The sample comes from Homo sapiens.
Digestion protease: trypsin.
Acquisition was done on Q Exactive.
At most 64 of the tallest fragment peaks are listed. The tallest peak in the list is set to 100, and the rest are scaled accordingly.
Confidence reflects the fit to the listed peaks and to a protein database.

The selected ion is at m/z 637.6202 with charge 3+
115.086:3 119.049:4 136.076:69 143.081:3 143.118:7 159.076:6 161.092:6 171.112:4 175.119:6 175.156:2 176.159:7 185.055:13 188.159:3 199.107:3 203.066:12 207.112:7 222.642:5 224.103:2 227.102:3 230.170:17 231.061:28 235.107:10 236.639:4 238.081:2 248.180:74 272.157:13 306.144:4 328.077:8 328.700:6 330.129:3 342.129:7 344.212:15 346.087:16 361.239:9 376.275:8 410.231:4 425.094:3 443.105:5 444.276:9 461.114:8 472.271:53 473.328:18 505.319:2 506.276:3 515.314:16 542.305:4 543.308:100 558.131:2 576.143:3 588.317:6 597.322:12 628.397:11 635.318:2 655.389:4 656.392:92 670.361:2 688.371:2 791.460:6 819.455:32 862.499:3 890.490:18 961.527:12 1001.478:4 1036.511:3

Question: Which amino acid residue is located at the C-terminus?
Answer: Alanine, symbol A.

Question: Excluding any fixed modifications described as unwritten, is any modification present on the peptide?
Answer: Yes - a TMT 6/10/11-plex tag on the N-terminus.

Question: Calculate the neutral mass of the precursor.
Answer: 1909.839 Da; that is (m/z − 1.00728) times 3.

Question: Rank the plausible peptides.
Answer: {"(+229.16)-NQAIYAAVDDDDDDAA": 0.99}

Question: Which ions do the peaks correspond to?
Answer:
* 161.092 = y2
* 344.212 = b1
* 472.271 = b2
* 543.308 = b3
* 656.392 = b4
* 819.455 = b5
* 890.490 = b6
* 961.527 = b7
* 143.081 = y2-H2O
* 444.276 = a2
* 515.314 = a3
* 628.397 = a4
* 791.460 = a5
* 862.499 = a6
* 143.118 = int AV-CO
* 171.112 = int AV
* 203.066 = int DD-CO
* 207.112 = int YA-CO
* 231.061 = int DD
* 235.107 = int YA
* 306.144 = int YAA
* 330.129 = int VDD
* 346.087 = int DDD
* 461.114 = int DDDD
* 136.076 = Y immonium
* 230.170 = whole tag